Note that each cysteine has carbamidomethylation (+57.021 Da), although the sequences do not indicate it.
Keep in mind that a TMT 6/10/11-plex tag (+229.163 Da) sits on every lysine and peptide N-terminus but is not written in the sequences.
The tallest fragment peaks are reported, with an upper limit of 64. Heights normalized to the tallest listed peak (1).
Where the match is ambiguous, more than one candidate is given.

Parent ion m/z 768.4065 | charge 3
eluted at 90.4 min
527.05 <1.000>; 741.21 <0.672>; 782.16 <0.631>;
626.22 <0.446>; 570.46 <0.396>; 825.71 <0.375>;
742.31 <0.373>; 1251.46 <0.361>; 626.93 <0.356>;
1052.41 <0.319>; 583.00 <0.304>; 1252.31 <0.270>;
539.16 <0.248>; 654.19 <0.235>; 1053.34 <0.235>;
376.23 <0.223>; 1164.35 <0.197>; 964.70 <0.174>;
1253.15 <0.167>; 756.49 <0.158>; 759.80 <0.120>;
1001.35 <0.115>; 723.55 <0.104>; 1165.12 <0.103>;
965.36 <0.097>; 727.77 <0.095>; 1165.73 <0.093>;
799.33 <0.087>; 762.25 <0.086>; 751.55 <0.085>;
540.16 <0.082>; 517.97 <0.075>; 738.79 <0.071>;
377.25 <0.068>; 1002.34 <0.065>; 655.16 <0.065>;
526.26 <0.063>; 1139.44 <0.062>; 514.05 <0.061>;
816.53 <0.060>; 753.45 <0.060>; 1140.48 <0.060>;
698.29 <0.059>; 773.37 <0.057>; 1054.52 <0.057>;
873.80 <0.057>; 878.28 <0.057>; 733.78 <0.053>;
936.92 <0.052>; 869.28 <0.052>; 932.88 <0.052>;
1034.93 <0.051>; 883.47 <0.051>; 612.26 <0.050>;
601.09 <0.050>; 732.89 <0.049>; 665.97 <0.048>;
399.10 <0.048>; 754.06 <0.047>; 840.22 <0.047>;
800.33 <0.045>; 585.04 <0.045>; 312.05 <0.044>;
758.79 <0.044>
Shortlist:
* LLELTSDYSPDVSDYK: 0.99
Mods: only the fixed ones
Molecular formula: C98[13C]8H165N19[15N]2O35
Theoretical neutral mass: 2302.1986 Da
Precursor mass error: -0.4 ppm
Explained intensity: 63%
Bonds covered: 10 of 15
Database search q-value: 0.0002
Protein match: Coilin (Coil, Q5SU73)
Position in protein: 478-493
Species: Mus musculus
Measured neutral mass: 2302.198 Da
Order not fixed by the main ion series: L1-L4, S6-D7, P10-D11
Assigned peaks:
741.21 → y4
782.16 → b12++
626.22 → b9++
570.46 → y8++
825.71 → b13++
742.31 → y4 13C
1251.46 → b9
1052.41 → y7
583.00 → b8++
1252.31 → b9 13C
539.16 → y2
654.19 → y3
1053.34 → y7 13C
376.23 → y1
1164.35 → b8
964.70 → b15++
1001.35 → b7
799.33 → b5
762.25 → precursor-H2O+++
540.16 → y2 13C
377.25 → y1 13C
1002.34 → b7 13C
655.16 → y3 13C
1139.44 → y8
698.29 → b4
873.80 → b14-H2O++
840.22 → y5
800.33 → b5 13C

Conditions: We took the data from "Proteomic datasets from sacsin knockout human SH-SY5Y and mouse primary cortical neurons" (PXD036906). The biological material was derived from Mus musculus. The digest was prepared with trypsin. The technique used to fragment the peptides was CID. Fragment m/z values are accurate only to about 0.5.